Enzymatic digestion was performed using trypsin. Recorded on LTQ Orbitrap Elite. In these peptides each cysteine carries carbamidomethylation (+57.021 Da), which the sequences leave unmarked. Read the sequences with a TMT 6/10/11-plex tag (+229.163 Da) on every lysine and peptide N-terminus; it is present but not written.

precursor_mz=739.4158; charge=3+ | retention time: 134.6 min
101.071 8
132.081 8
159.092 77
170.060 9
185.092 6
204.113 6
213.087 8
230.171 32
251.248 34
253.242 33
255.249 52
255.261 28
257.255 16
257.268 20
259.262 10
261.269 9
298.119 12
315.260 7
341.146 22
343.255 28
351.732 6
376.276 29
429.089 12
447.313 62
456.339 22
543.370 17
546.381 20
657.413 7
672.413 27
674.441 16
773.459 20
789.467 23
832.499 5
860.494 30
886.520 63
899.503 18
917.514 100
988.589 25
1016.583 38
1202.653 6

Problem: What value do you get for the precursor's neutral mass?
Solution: 2215.226 Da, from (m/z − 1.00728) × 3.

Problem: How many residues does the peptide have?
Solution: Peptide length = 16 residues.

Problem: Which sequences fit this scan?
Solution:
1. LISETSGVWQPDQVAK | 99%

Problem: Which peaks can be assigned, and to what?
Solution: 376.276 [y(1)]; 447.313 [y(2)]; 546.381 [y(3)]; 674.441 [y(4)]; 789.467 [y(5)]; 886.520 [y(6)]; 343.255 [b(1)]; 456.339 [b(2)]; 543.370 [b(3)]; 672.413 [b(4)]; 773.459 [b(5)]; 860.494 [b(6)]; 917.514 [b(7)]; 1016.583 [b(8)]; 1202.653 [b(9)]; 657.413 [y(4)-NH3]; 899.503 [b(7)-H2O]; 315.260 [a(1)]; 832.499 [a(6)]; 988.589 [a(8)]; 185.092 [PD-CO internal]; 213.087 [PD internal]; 341.146 [QPD internal]; 101.071 [immonium Q]; 159.092 [immonium W]; 230.171 [whole tag]

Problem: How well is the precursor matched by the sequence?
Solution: Calculated m/z: 739.4158; error: +0.1 ppm.

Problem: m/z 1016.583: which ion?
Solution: You are looking at b(8) at m/z 1016.583, which corresponds to the first 8 residues (LISETSGV), charge 1+.

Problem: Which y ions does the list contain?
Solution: y1, y2, y3, y4, y5 and y6.